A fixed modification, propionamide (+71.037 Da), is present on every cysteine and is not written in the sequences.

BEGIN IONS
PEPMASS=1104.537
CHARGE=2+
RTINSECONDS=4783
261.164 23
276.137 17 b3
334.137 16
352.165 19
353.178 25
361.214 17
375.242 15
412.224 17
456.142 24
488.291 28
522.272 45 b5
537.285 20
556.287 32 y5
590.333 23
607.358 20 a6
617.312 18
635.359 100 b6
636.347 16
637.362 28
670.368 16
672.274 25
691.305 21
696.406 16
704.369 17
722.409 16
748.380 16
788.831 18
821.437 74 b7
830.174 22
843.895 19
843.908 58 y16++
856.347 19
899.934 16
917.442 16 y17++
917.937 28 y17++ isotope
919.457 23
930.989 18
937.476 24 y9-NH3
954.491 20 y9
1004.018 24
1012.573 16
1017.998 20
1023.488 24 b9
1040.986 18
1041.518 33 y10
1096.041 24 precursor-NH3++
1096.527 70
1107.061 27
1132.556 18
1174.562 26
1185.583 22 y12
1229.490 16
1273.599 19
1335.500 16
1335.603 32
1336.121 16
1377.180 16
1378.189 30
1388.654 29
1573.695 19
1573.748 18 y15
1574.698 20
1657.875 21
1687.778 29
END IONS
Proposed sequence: FGAVFLWDSGSSVGEITGHNK - strong
Modifications: none
Molecular formula: C100H146N26O31
Monoisotopic mass: 2207.0647 Da
Share of listed intensity explained: 35%
Bond coverage: 9 of 20
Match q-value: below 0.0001
Residues the ladder does not order: F1-A3, D8-S9, G10-S11, V13-I16, T17-K21

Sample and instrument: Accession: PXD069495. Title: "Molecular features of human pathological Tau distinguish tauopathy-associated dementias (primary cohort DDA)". Sample: Homo sapiens. Sample details: material: cerebral cortex; clinical group: chronic traumatic encephalopathy; extract: sarkosyl-insoluble fraction. The sample was digested using trypsin. Instrument: timsTOF Pro.